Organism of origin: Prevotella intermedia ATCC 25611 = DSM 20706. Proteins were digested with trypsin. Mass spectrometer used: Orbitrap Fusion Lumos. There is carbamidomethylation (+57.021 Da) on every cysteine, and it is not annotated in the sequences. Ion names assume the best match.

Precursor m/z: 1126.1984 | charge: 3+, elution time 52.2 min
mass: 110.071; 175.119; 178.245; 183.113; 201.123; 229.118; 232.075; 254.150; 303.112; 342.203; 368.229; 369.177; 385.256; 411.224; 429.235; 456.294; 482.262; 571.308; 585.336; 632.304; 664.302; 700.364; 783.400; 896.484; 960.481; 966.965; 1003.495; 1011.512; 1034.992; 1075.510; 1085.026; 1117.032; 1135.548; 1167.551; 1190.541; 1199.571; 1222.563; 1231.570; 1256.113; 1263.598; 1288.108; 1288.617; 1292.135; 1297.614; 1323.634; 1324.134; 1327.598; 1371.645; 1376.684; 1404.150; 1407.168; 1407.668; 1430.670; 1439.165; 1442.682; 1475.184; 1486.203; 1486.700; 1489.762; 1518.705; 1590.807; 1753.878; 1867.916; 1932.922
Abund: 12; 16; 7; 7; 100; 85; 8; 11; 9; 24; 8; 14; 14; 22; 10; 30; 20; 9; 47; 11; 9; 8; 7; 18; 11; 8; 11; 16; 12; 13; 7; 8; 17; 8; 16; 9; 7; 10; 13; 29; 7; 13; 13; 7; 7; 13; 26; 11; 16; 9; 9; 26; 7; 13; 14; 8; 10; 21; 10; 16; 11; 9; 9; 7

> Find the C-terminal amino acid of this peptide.
R = arginine.

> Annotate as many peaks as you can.
y1 (175.119); y3 (385.256); y4 (456.294); y5 (585.336); y6 (700.364); y8 (960.481); y9 (1075.510); y10 (1190.541); y11 (1327.598); y11++ (664.302); y17++ (1034.992); y20++ (1231.570); y21++ (1288.108); y22++ (1323.634); y24++ (1439.165); b2 (229.118); b3 (342.203); b4 (429.235); b6 (571.308); y3-NH3 (368.229); y7-CH4SO (783.400); y8-CH4SO (896.484); y9-CH4SO (1011.512); y11-CH4SO (1263.598); y11-CH4SO++ (632.304); y12-CH4SO (1376.684); y13-CH4SO (1489.762); y14-CH4SO (1590.807); y15-CH4SO (1753.878); y16-CH4SO (1867.916); y20-CH4SO++ (1199.571); y20-H2O++ (1222.563); y21-CH4SO++ (1256.113); y24-CH4SO++ (1407.168); b4-H2O (411.224); b5-H2O (482.262); b19-H2O++ (1085.026); a2 (201.123); internal-AC (232.075); internal-AAC (303.112); Imm-H (110.071); y21++ 13C (1288.617); y22++ 13C (1324.134); y24-CH4SO++ 13C (1407.668)

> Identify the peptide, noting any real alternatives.
DILSAACALETYHNYTLLHDDLM(+15.99)DEAPLR (99%)

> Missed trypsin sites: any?
No.

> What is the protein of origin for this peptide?
Isoprenyl synthetase (CTM50_03070, A0A2D3N9P6), residues 61 to 89 (shared; other genes: 7).